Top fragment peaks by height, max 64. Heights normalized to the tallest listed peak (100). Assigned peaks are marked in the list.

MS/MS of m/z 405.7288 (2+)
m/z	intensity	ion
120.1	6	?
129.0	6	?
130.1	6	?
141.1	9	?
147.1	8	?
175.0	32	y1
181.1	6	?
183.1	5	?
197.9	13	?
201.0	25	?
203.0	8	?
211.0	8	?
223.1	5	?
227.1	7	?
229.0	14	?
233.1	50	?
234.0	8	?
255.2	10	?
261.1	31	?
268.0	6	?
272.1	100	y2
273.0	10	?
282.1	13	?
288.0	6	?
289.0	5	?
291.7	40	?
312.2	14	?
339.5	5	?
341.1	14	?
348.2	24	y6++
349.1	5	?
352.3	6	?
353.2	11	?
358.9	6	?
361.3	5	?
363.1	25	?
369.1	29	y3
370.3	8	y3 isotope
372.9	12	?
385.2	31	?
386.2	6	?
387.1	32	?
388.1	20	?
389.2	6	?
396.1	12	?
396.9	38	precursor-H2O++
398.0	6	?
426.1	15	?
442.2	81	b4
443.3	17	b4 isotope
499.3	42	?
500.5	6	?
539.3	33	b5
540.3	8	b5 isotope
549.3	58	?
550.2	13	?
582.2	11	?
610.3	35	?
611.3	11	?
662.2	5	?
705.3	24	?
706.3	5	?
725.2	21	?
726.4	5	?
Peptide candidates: {"DNVLPPR": "80%"}
Neutral mass: 809.443 Da

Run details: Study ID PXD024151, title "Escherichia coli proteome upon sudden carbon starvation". Sample source (organism): Escherichia coli. Proteolysis: trypsin. Instrument: LTQ Orbitrap Elite; fragmentation: CID. Expect fragment mass errors of up to 0.5 m/z.